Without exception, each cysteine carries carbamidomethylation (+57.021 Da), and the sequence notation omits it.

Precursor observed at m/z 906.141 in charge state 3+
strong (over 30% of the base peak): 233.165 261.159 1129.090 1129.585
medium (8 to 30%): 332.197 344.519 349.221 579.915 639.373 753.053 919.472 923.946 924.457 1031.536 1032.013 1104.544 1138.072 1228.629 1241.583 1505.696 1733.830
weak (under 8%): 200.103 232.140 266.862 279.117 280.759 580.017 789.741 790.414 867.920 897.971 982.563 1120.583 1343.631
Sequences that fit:
- FLAQPVTLLDIYTHWQQTSELGR (0.90)
Chemical formula: C125H190N32O36
Monoisotopic mass: 2715.4021 Da
Matched intensity: 71%
Source protein: Treacle protein (TCOF1, Q13428)
Residues: 39-61
Taxon: Homo sapiens
Precursor neutral mass: 2715.401 Da
Residues the ladder does not order: F1-L2, P5-L8, D10-I11, Y12-T13, W15-Q16, Q17-L21, G22-R23
Interpreted peaks: int. AQ 200.10, y2 232.14, a2 233.17, b2 261.16, b3 332.20, int. PVTLLD 639.37, y7 790.41, y15^2+ 923.95, y9 1104.54, y19-17^2+ 1120.58, y19^2+ 1129.09, y19^2+ M+1 1129.59, y21^2+ 1228.63, y10 1241.58, y12 1505.70, y14 1733.83

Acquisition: Origin (species): Homo sapiens. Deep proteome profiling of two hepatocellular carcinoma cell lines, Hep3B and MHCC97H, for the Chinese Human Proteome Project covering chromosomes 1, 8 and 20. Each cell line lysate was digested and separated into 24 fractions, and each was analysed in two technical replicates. Recorded for this sample: run type: fraction series; strain: Hep3B; material: cells; health: hepatocellular carcinoma; method: Q Exactive, data-dependent LC-MS/MS; fraction: fraction 21. MS2 fragmentation method: HCD.